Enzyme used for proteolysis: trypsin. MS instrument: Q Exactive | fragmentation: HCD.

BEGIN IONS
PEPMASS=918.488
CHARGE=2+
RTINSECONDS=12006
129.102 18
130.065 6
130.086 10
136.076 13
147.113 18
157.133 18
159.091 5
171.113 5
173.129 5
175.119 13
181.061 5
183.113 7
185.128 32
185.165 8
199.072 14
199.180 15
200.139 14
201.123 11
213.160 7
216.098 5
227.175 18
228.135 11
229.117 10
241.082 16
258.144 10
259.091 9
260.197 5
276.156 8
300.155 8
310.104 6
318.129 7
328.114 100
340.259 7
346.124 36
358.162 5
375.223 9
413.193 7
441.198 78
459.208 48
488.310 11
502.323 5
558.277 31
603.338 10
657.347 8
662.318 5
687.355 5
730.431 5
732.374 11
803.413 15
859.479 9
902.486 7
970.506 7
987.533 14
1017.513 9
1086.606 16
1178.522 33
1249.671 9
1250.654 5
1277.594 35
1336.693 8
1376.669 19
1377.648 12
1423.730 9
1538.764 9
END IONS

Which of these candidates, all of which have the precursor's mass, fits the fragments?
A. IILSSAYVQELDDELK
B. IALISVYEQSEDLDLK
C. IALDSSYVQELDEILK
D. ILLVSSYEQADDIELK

C. b and y ions matched: 5 for A, 8 for B, 12 for C and 7 for D.

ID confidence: 99%
Annotation:
y1	147.113
y2	260.197
y4	502.323
y6	730.431
y7	859.479
y8	987.533
y9	1086.606
y10	1249.671
y11	1336.693
y12	1423.730
y13	1538.764
b2	185.128
y1-H2O	129.102
y1-NH3	130.086
y8-NH3	970.506
a2	157.133
Imm-Y	136.076